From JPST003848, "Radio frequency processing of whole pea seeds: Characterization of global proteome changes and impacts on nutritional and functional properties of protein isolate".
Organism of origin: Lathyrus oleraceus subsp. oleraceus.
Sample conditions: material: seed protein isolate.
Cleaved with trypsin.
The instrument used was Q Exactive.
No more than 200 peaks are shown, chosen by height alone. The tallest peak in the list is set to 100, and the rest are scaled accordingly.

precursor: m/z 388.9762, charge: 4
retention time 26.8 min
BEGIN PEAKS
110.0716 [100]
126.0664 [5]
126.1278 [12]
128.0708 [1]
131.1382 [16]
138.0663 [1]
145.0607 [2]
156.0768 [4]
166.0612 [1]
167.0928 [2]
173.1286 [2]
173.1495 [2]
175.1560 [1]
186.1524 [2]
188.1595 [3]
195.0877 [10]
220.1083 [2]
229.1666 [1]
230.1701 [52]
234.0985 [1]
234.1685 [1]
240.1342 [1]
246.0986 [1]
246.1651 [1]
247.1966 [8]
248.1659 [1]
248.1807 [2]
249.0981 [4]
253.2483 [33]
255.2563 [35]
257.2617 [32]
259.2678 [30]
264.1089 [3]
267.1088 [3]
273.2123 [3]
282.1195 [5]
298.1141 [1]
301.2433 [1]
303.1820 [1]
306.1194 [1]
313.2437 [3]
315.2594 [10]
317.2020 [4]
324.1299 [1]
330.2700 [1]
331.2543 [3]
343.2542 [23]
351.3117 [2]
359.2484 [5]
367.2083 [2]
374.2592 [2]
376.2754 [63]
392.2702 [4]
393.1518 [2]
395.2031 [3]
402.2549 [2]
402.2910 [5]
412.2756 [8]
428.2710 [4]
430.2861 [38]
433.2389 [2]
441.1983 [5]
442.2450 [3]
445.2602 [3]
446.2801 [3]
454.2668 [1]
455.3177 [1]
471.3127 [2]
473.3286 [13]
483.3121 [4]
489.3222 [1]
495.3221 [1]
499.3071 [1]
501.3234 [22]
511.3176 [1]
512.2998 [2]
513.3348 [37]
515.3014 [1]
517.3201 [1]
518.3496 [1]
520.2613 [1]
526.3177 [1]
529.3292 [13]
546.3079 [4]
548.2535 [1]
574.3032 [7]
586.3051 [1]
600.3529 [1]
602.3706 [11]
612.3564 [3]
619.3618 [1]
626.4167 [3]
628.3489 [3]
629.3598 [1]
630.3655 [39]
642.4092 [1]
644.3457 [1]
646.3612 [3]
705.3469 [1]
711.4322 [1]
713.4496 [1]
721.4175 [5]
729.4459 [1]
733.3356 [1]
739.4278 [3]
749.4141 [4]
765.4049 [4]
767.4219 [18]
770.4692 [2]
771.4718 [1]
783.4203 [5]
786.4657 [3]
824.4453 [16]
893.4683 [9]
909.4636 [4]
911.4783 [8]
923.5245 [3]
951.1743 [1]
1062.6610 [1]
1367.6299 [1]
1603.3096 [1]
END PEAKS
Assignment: [TMT6plex]-LSAEHGSLH[Oxidation]K[TMT6plex] (0.55) or [TMT6plex]-LSAEH[Oxidation]GSLHK[TMT6plex] (0.20)
Neutral mass: 1551.876 Da
Peaks accounted for under the best match: imm H 110.0716 | reporter 126.1278 | reporter 131.1382 | internal GS 145.0607 | internal HG-CO 167.0928 | internal HG 195.0877 | cleaved tag 230.1701 | internal EH-H2O 249.0981 | internal HGS-H2O 264.1089 | internal EH 267.1088 | internal HGS 282.1195 | internal EHG-H2O 306.1194 | a1 315.2594 | internal EHG 324.1299 | b1 343.2542 | y1-NH3 359.2484 | y1 376.2754 | internal HGSL 395.2031 | a2 402.2910 | b2-H2O 412.2756 | b2 430.2861 | a3 473.3286 | b3-H2O 483.3121 | b3 501.3234 | y2-H2O 511.3176 | y2-NH3 512.2998 | y2 529.3292 | a4 602.3706 | b4-H2O 612.3564 | b4 630.3655 | y3 642.4092 | y4-H2O 711.4322 | y4 729.4459 | a5 739.4278 | b5-H2O 749.4141 | b5 767.4219 | y5 786.4657 | b6 824.4453 | b7-H2O 893.4683 | b7 911.4783 | y6 923.5245